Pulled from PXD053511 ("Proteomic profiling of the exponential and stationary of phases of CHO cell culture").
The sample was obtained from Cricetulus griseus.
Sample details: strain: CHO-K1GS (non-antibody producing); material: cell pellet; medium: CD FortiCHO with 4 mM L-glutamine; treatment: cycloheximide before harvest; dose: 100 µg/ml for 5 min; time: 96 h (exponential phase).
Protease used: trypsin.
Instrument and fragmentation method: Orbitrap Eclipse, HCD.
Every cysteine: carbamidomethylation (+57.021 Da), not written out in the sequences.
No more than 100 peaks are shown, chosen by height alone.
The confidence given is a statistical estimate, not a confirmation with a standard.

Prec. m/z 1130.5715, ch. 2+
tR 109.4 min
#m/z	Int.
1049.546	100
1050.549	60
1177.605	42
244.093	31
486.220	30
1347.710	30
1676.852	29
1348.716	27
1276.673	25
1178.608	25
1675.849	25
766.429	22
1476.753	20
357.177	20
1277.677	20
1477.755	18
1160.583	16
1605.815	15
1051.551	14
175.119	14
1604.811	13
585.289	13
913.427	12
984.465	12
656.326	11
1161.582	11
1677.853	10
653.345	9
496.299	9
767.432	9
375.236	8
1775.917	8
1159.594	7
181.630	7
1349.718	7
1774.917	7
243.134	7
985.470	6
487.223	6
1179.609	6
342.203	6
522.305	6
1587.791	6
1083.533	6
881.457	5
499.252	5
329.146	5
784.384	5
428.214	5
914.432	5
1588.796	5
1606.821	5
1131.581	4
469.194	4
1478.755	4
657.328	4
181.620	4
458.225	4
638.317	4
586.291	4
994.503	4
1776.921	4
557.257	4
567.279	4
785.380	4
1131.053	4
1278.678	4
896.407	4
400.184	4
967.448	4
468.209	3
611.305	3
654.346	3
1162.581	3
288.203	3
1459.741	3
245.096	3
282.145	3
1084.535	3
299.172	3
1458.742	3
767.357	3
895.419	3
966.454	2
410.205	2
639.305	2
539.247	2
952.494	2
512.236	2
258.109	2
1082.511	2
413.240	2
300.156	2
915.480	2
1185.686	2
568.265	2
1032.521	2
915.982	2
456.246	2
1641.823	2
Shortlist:
* DQLEVAQEAVQPADIMFSLR - high, 99%
Calculated monoisotopic mass: 2259.1205 Da
Error: +3.5 ppm
Explained intensity: 93%
Backbone bonds with an ion: 18 of 19
Observed mass: 2259.128 Da
Order not fixed by the main ion series: D1-Q2
Assigned peaks: y1 175.119, int. LE 243.134, b2 244.093, b2 isotope 245.096, int. QE 258.109, int. EVA-H2O 282.145, y2 288.203, int. VAQ 299.172, int. EVA 300.156, int. AQE 329.146, int. LEV 342.203, b3 357.177, y3 375.236, int. AQEA 400.184, int. LEVA 413.240, int. EVAQ 428.214, a4 458.225, b4-H2O 468.209, b4-NH3 469.194, b4 486.220, b4 isotope 487.223, y4 522.305, b5-H2O 567.279, b5-NH3 568.265, b5 585.289, b5 isotope 586.291, b6-H2O 638.317, b6-NH3 639.305, y5 653.345, y5 isotope 654.346, b6 656.326, b6 isotope 657.328, y6 766.429, b7-NH3 767.357, y6 isotope 767.432, b7 784.384, b7 isotope 785.380, y7 881.457, b8-H2O 895.419, b8-NH3 896.407, b8 913.427, b8 isotope 914.432, y8 952.494, b9-H2O 966.454, b9 984.465, b9 isotope 985.470, y9-NH3 1032.521, y9 1049.546, y9 isotope 1050.549, y9 2nd isotope 1051.551, b10 1083.533, b10 isotope 1084.535, y10-H2O 1159.594, y10-NH3 1160.583, y10-NH3 isotope 1161.582, y10-NH3 2nd isotope 1162.581, y10 1177.605, y10 isotope 1178.608, y10 2nd isotope 1179.609, y11 1276.673, y11 isotope 1277.677, y11 2nd isotope 1278.678, y12 1347.710, y12 isotope 1348.716, y12 2nd isotope 1349.718, y13-H2O 1458.742, y13-H2O isotope 1459.741, y13 1476.753, y13 isotope 1477.755, y13 2nd isotope 1478.755, y14-NH3 1587.791, y14-NH3 isotope 1588.796, y14 1604.811, y14 isotope 1605.815, y14 2nd isotope 1606.821, y15 1675.849, y15 isotope 1676.852, y15 2nd isotope 1677.853, y16 1774.917, y16 isotope 1775.917, y16 2nd isotope 1776.921